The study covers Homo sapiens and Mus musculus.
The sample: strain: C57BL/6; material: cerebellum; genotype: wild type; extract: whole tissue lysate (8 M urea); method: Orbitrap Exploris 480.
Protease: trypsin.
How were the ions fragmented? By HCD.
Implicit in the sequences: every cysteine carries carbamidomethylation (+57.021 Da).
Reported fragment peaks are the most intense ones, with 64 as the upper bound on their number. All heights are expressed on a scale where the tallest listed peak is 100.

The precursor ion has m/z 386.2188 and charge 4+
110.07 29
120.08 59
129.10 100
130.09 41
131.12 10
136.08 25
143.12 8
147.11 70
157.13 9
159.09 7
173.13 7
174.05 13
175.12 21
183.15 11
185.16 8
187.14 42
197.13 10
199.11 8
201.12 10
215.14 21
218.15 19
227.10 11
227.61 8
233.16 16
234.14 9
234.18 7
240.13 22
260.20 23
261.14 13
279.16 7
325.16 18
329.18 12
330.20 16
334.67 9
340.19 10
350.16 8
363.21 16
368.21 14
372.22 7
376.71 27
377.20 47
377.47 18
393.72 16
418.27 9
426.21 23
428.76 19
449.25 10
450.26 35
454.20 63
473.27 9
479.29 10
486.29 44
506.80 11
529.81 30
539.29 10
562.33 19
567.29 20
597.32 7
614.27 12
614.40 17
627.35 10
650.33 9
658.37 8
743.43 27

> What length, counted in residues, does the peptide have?
13 residues long.

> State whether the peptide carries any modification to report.
No, there is none to report.

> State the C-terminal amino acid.
K, lysine.

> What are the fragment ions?
y_1 = 147.11 | y_2 = 260.20 | y_4 = 486.29 | y_5 = 614.40 | y_6 = 743.43 | y_6^2 = 372.22 | y_7^2 = 428.76 | y_8^2 = 479.29 | y_1-H2O = 129.10 | y_1-NH3 = 130.09 | y_6-H2O^2 = 363.21 | b_3-H2O = 325.16 | b_4-H2O = 454.20 | b_4-H2O^2 = 227.61 | b_5-H2O = 567.29 | b_6-H2O^2 = 334.67 | internal PEL = 340.19

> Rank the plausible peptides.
{"EGRELTLEKPELK": "confident"}

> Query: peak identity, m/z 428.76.
Ion y_7^2 is the peak at m/z 428.76: the last 7 residues (LEKPELK), charge 2+.